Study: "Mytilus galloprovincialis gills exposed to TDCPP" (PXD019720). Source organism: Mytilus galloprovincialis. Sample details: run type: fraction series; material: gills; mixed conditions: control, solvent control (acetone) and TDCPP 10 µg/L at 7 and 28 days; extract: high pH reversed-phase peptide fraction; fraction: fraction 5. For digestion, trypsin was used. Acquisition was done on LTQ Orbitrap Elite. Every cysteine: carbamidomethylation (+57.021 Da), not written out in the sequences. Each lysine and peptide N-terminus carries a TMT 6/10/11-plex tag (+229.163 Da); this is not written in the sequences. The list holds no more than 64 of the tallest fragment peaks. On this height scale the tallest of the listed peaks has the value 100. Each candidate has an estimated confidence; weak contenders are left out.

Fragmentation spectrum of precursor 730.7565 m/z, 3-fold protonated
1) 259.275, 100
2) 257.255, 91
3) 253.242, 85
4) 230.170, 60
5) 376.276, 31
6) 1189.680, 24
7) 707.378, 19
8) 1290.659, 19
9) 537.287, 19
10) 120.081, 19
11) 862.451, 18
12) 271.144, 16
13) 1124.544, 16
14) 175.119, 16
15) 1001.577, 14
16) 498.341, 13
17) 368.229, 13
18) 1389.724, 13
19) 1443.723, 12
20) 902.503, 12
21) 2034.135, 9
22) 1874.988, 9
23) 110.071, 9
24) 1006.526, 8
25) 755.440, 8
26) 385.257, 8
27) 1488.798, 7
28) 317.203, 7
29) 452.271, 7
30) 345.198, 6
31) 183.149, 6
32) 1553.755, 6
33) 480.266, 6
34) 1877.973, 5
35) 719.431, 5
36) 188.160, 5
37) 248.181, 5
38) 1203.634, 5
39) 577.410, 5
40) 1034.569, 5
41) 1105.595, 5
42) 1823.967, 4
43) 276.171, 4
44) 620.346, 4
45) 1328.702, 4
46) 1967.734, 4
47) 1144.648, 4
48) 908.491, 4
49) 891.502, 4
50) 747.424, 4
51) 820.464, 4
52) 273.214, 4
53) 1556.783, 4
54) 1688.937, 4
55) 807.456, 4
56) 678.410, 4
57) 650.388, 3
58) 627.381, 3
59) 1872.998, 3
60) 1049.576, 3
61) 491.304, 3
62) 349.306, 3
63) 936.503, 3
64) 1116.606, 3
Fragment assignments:
m/z 175.119: y1 +R
m/z 385.257: y3 +PL
m/z 498.341: y4 +L
m/z 627.381: y5 +E
m/z 755.440: y6 +Q
m/z 902.503: y7 +F
m/z 1001.577: y8 +V
m/z 1116.606: y9 +D
m/z 1203.634: y10 +S
m/z 1290.659: y11 +S
m/z 1389.724: y12 +V
m/z 1488.798: y13 +V
m/z 345.198: b1 +D
m/z 1189.680: b7
m/z 368.229: y3-NH3
m/z 317.203: a1
m/z 120.081: immonium F
m/z 230.170: tag ion
Proposed peptides:
1. DKVVSSDVFQELPLR (99%)
PTMs: only the fixed ones
Molecular formula: C93[13C]8H166N22[15N]2O29
Precursor error: +0.7 ppm
Intensity explained: 30%
Bonds covered: 13 of 14
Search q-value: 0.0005
Species: Mytilus galloprovincialis